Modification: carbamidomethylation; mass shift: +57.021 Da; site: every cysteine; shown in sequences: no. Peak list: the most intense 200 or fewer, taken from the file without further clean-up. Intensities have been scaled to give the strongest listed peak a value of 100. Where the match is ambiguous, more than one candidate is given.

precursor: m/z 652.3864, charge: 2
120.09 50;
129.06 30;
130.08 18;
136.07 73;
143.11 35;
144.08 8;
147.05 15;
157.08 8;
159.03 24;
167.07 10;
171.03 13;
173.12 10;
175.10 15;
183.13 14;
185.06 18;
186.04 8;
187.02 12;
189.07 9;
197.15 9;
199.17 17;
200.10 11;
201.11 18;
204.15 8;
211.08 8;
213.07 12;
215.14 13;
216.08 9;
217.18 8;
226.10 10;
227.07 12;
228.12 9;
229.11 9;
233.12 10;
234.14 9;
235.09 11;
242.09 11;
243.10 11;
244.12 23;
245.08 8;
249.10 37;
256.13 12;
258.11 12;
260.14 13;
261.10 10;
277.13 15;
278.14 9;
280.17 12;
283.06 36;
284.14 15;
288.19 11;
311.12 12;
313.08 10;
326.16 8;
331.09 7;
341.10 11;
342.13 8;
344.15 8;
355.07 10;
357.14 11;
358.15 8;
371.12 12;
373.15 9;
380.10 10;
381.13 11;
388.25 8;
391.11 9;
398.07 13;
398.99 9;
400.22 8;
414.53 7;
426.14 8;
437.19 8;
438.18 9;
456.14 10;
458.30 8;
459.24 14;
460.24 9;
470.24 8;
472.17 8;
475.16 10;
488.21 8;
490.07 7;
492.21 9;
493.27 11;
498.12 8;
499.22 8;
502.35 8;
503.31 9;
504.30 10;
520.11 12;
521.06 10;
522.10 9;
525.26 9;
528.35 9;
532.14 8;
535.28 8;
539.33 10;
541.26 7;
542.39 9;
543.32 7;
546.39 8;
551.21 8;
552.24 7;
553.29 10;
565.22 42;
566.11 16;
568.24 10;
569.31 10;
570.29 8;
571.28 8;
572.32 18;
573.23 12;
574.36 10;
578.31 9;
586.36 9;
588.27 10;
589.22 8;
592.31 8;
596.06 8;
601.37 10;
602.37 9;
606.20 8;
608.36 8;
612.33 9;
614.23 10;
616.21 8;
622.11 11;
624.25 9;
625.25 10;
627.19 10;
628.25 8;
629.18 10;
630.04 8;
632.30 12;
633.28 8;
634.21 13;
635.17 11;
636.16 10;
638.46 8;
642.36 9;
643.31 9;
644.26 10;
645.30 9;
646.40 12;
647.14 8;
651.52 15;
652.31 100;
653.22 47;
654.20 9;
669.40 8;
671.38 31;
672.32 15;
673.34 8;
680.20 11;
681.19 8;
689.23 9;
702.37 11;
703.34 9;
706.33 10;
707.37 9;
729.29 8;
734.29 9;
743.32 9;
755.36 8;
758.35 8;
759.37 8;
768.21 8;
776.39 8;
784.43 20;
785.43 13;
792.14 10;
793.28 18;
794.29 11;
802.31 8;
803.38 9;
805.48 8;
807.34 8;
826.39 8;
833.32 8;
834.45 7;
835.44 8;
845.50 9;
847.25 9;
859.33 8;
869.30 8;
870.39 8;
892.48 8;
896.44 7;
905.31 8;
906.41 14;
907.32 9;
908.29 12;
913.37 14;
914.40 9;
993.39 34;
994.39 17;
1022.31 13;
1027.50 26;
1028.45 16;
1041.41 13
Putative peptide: LYNEIVLAQLK
Match confidence: 99%
Elemental formula: C61H102N14O17
Calculated monoisotopic mass: 1302.7547 Da
Error: +2.7 ppm
Share of listed intensity explained: 15%
Bond coverage: 9 of 10
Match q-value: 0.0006
Measured neutral mass: 1302.758 Da
Peak annotations:
129.06: y1-H2O
136.07: immonium Y
147.05: y1
249.10: a2
260.14: y2
277.13: b2
373.15: b3-H2O
388.25: y3
391.11: b3
459.24: y4
492.21: a4
520.11: b4
572.32: y5
671.38: y6
672.32: y6 isotope
784.43: y7
845.50: b7
1027.50: y9
1028.45: y9 isotope

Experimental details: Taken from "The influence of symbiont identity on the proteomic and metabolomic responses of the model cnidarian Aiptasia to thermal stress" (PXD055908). Species: Exaiptasia diaphana. Recorded for this sample: material: host tissue fraction (symbionts removed). Digested with trypsin. Instrument: Orbitrap Fusion Lumos; fragmentation: HCD. Fragment m/z values are accurate only to about 0.5.